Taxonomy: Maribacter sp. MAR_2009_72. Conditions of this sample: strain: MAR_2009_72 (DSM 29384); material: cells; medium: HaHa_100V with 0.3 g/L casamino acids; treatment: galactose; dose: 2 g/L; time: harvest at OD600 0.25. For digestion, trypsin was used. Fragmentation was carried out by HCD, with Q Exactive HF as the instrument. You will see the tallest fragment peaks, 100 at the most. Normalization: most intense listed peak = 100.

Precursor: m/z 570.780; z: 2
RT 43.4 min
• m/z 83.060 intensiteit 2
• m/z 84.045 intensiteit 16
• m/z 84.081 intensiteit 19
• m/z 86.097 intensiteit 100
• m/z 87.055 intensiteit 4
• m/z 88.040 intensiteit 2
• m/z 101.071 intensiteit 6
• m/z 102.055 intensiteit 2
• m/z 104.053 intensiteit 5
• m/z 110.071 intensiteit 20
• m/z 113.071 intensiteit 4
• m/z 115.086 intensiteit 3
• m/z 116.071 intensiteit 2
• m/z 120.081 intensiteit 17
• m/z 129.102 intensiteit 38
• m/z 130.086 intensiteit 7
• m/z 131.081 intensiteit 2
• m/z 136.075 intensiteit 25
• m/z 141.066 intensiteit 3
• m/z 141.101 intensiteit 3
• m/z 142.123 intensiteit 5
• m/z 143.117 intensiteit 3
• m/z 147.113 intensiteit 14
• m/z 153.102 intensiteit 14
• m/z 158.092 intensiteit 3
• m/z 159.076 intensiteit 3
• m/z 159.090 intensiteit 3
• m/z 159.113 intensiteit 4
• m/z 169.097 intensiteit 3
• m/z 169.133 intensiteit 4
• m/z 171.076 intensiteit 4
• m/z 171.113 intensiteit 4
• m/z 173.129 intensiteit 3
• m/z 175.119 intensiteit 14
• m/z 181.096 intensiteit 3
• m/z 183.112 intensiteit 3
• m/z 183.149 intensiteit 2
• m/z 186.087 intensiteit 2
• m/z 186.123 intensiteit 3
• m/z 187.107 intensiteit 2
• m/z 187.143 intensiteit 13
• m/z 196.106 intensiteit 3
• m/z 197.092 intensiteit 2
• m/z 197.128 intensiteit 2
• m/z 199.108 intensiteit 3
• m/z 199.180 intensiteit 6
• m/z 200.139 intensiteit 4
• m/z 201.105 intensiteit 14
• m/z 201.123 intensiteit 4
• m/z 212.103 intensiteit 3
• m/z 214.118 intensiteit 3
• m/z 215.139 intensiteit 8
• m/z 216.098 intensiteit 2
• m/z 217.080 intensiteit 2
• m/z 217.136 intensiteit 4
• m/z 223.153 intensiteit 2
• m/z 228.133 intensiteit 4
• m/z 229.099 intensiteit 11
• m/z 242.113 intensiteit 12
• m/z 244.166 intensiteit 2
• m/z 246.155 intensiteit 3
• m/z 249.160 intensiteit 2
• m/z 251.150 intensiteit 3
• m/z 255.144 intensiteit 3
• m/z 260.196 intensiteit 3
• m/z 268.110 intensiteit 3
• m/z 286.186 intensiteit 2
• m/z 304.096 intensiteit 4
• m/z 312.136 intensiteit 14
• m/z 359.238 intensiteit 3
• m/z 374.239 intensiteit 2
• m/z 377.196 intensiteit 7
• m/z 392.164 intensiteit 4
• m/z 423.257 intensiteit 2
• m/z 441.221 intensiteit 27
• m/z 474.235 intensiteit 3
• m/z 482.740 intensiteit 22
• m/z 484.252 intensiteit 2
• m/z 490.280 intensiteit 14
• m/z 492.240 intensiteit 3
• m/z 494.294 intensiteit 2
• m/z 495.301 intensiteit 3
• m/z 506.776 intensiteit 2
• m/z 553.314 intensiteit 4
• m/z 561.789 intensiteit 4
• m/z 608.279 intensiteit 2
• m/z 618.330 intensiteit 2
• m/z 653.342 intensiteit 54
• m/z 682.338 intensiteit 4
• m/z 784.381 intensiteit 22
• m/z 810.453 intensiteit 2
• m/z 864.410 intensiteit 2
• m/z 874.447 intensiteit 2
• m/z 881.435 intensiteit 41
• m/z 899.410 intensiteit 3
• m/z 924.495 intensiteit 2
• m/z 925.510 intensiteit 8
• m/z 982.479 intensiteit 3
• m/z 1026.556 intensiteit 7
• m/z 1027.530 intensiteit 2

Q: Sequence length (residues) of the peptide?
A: 10 residues long.

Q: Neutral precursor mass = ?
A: Evaluating 2 × (m/z − 1.00728) gives 1139.545 Da.

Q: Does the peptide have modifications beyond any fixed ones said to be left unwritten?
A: No modifications to list.

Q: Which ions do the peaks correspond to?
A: y1 +R = 175.119; y2 +A = 246.155; y3 +M = 377.196; y4 +L = 490.280; y5 +Y = 653.342; y6 +M = 784.381; y7 +P = 881.435; y7++ = 441.221; y8 +T = 982.479; b2 +AS = 159.076; y1-NH3 = 158.092; y7-NH3 = 864.410; y8-H2O++ = 482.740; b2-H2O = 141.066; b3-H2O = 242.113; a2 = 131.081; int. TP-CO = 171.113; int. TP-H2O = 181.096; int. TP = 199.108; int. PM-CO = 201.105; int. PM = 229.099; int. PMY = 392.164; immonium L/I = 86.097; immonium M = 104.053; immonium Y = 136.075

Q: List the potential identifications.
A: ASTPMYLMAR
Assignment confidence: very strong, 99%
Close rivals: none